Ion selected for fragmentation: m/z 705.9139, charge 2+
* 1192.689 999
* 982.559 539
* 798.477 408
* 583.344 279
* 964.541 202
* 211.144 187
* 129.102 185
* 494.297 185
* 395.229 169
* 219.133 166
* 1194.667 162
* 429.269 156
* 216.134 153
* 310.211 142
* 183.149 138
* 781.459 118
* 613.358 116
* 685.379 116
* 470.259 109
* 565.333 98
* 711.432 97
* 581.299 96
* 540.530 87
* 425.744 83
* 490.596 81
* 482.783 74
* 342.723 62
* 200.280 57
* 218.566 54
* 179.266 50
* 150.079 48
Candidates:
#1 SKPTLSALPSPLVT: 90%
Modifications: none | Formula: C64H111N15O20 | Theoretical neutral mass: 1409.8130 Da | Mass error: +0.2 ppm | Cleavages seen: 5 of 13 | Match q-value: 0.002 | From protein: Leukocyte immunoglobulin-like receptor subfamily B member 4 (LILRB4, Q8NHJ6) | Position in protein: 122-135 | Order taken from the database: S1-K2, P3-A7, P9-S10, P11-L12, V13-T14
Peak annotations:
* 1192.689 999 [b12+]
* 982.559 539 [b10+]
* 798.477 408 [b8+]
* 583.344 279 [internal PTLSAL]
* 964.541 202 [b10-H2O+]
* 211.144 187 [internal LP]
* 129.102 185 [unknown]
* 494.297 185 [internal PSPLV]
* 395.229 169 [internal LPSP]
* 219.133 166 [y2+]
* 1194.667 162 [unknown]
* 429.269 156 [y4+]
* 216.134 153 [b2+]
* 310.211 142 [internal PLV]
* 183.149 138 [internal LP-CO]
* 781.459 118 [b8-NH3+]
* 613.358 116 [y6+]
* 685.379 116 [b7+]
* 470.259 109 [internal PTLSA]
* 565.333 98 [unknown]
* 711.432 97 [unknown]
* 581.299 96 [unknown]
* 540.530 87 [unknown]
* 425.744 83 [unknown]
* 490.596 81 [unknown]
* 482.783 74 [b10-H2O++]
* 342.723 62 [unknown]
* 200.280 57 [unknown]
* 218.566 54 [unknown]
* 179.266 50 [unknown]
* 150.079 48 [unknown]

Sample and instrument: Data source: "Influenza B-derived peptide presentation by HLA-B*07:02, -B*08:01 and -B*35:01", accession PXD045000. Organism of origin: Homo sapiens. Recorded for this sample: strain: C1R.B*07:02; material: B-lymphoblastoid cells; genotype: transfected with HLA-B*07:02; treatment: uninfected; extract: HLA class I peptides immunopurified with W6/32 antibody; fraction: pool 2. The peptides under study were measured in the absence of a protease digestion step. The experiment used Q Exactive as its mass spectrometer.